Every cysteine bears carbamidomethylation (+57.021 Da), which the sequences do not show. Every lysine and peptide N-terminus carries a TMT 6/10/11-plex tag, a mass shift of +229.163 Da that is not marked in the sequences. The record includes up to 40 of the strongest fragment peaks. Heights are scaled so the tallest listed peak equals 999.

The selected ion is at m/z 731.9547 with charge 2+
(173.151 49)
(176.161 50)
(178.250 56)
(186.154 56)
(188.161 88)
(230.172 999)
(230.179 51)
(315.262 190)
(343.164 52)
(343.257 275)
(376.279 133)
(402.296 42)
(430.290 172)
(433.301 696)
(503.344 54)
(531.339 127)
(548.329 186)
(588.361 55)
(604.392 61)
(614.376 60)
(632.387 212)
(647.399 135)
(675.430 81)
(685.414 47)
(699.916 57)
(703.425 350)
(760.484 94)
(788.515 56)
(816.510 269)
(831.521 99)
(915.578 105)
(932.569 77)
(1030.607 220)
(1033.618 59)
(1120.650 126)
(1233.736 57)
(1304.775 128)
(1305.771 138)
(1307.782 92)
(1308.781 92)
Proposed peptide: LSTTALVDGK - confident, 99%
Modified residues: only the fixed ones; Monoisotopic mass: 1461.8808 Da; Precursor mass error: +9.6 ppm; Bond coverage: 9 of 9; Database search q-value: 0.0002; Protein: P-type Ca(2+) transporter (Dhaf_2380, B8FTH5); Location: 449-458; Taxon: Desulfitobacterium hafniense; Order taken from the database: none
Peak identities:
(173.151 49) "n/a"
(176.161 50) "n/a"
(178.250 56) "n/a"
(186.154 56) "n/a"
(188.161 88) "n/a"
(230.172 999) "tag ion"
(230.179 51) "n/a"
(315.262 190) "a1"
(343.164 52) "n/a"
(343.257 275) "b1"
(376.279 133) "y1"
(402.296 42) "a2"
(430.290 172) "b2"
(433.301 696) "y2"
(503.344 54) "a3"
(531.339 127) "b3"
(548.329 186) "y3"
(588.361 55) "n/a"
(604.392 61) "a4"
(614.376 60) "b4-H2O"
(632.387 212) "b4"
(647.399 135) "y4"
(675.430 81) "a5"
(685.414 47) "b5-H2O"
(699.916 57) "n/a"
(703.425 350) "b5"
(760.484 94) "y5"
(788.515 56) "a6"
(816.510 269) "b6"
(831.521 99) "y6"
(915.578 105) "b7"
(932.569 77) "y7"
(1030.607 220) "b8"
(1033.618 59) "y8"
(1120.650 126) "y9"
(1233.736 57) "n/a"
(1304.775 128) "n/a"
(1305.771 138) "n/a"
(1307.782 92) "n/a"
(1308.781 92) "n/a"

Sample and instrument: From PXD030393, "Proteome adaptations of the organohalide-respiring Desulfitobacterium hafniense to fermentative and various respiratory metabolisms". Organism: Desulfitobacterium hafniense DCB-2. Conditions of this sample: strain: DCB-2; material: cells; extract: OFF-Gel peptide fraction; fraction: 07. The protease here was trypsin. The peptide ions were fragmented by HCD; the mass spectrometer was Orbitrap Fusion Lumos.